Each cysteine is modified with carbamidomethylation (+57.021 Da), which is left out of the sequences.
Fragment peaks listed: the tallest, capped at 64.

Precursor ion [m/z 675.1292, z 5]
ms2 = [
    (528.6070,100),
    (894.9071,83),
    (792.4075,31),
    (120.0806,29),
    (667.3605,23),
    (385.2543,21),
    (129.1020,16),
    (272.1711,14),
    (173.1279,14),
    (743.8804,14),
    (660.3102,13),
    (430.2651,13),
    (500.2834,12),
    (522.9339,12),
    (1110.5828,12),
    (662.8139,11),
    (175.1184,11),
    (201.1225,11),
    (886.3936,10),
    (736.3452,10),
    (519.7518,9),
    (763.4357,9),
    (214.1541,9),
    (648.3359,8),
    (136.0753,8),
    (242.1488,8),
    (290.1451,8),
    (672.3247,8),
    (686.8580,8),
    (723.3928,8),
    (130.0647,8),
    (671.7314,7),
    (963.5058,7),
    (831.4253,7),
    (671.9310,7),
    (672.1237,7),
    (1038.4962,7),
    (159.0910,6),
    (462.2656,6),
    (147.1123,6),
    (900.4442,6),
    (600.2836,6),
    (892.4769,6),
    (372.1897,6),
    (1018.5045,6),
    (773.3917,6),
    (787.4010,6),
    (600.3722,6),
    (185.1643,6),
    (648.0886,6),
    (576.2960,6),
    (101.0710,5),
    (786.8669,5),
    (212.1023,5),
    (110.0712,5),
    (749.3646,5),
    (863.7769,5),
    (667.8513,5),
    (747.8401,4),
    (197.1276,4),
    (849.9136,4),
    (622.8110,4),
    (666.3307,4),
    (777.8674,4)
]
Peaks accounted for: 528.6070 -> y12+++; 894.9071 -> b14++; 792.4075 -> y12++; 120.0806 -> imm F; 385.2543 -> y3+; 272.1711 -> y2+; 743.8804 -> y11++; 660.3102 -> y5+; 500.2834 -> y4+; 662.8139 -> b10++; 175.1184 -> y1+; 886.3936 -> b14-NH3++; 736.3452 -> b11++; 686.8580 -> y10++; 159.0910 -> imm W; 900.4442 -> y14++; 773.3917 -> y6+; 786.8669 -> b12++; 212.1023 -> b2+; 849.9136 -> y13++; 622.8110 -> y9++; 777.8674 -> b12-H2O++
Potential peptides: {"NPDRELRPWCFTTDPNKRWELCDIPR": "99%"}
Formula: C147H223N45O43S2 | Monoisotopic mass: 3370.6088 Da | Error: +0.2 ppm | Cleavages seen: 15 of 25 | Protein: Plasminogen (PLG, P00747) | Position in protein: 236-261 | Species: Homo sapiens | Order not shown by the fragments: N1-P2, D3-C10, R18-E20

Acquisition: The sample originates from Homo sapiens. The sample: material: ejaculated spermatozoa. The protease here was trypsin. Tandem mass spectra were obtained by HCD.